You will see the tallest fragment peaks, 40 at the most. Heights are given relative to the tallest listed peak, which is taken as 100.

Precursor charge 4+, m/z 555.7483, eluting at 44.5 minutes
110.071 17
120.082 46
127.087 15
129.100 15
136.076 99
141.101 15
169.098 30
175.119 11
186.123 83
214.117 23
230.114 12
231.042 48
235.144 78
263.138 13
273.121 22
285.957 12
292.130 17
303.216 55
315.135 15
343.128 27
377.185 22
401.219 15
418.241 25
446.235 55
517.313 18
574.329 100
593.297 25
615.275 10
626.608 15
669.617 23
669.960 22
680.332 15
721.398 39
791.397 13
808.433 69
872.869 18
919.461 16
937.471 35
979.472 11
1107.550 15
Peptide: NVYVNDC[Glutathione]GLESFGVDRK (fairly high)
Error: +0.8 ppm; Intensity explained: 67%; Backbone bonds with an ion: 10 of 16; Order not shown by the fragments: N1-V2, N5-L9, R16-K17
Identified fragments:
110.071 17 unknown
120.082 46 immonium F
127.087 15 unknown
129.100 15 unknown
136.076 99 immonium Y
141.101 15 unknown
169.098 30 unknown
175.119 11 unknown
186.123 83 a2
214.117 23 b2
230.114 12 unknown
231.042 48 unknown
235.144 78 int. VY-CO
263.138 13 int. VY
273.121 22 unknown
285.957 12 unknown
292.130 17 int. SFG
303.216 55 y2
315.135 15 unknown
343.128 27 unknown
377.185 22 b3
401.219 15 y3-NH3
418.241 25 y3
446.235 55 unknown
517.313 18 y4
574.329 100 y5
593.297 25 unknown
615.275 10 y14+++
626.608 15 unknown
669.617 23 y15+++
669.960 22 unknown
680.332 15 unknown
721.398 39 y6
791.397 13 y7-NH3
808.433 69 y7
872.869 18 y13++
919.461 16 y8-H2O
937.471 35 y8
979.472 11 unknown
1107.550 15 unknown

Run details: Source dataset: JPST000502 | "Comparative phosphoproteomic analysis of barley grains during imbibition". Proteins were proteolysed with trypsin. The spectra were recorded on TripleTOF 5600.